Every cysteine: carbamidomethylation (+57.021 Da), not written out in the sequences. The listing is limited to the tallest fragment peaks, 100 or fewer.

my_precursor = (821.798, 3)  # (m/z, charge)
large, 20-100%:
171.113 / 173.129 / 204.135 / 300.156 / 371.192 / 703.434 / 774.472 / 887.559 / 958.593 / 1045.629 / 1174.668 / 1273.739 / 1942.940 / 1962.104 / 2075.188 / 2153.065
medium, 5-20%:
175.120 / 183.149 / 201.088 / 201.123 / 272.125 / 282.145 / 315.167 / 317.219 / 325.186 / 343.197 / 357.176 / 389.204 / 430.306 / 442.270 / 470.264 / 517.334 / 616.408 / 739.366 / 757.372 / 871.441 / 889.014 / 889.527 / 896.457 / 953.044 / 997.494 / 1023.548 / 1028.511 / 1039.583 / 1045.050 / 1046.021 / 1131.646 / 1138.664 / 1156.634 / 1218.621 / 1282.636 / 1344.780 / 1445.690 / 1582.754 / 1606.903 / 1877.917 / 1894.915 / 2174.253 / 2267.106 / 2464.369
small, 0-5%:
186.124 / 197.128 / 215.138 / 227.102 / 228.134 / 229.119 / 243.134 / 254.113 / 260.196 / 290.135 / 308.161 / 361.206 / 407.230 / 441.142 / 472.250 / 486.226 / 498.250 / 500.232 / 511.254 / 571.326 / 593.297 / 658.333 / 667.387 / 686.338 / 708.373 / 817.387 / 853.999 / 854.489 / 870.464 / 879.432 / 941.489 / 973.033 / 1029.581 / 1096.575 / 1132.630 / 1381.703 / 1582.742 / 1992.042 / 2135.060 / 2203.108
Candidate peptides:
1. TSTVIGQAVHQLLLIQAFRPDR (prob. 0.90)
Modifications: none
Share of listed intensity explained: 24%
Backbone bonds with an ion: 8 of 21
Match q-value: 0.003
Protein: Cytoplasmic dynein 1 heavy chain 1 (dync1h1, Q2LEK1)
Protein positions: 3978-3999
Observed mass: 2462.372 Da
Order not fixed by the main ion series: T1-T3, A8-V9, H10-P20
Fragment ions: y17 1962.10; y18 2075.19; b4-18 371.19; b20 2174.25; b3-18 272.13; y13 1606.90; y1 175.12; y15^2 889.01; b4 389.20; y16^2 953.04; a4 361.21; b3 290.14; y18-17^2 1029.58; y17-17^2 973.03

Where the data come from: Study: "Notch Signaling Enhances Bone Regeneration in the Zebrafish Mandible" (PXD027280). Species: Danio rerio. The sample: material: regenerating mandible tissue. Proteolysis: trypsin. Measured on Q Exactive HF. Processing: isotope clusters collapsed and converted to charge 1; other peaks left as measured.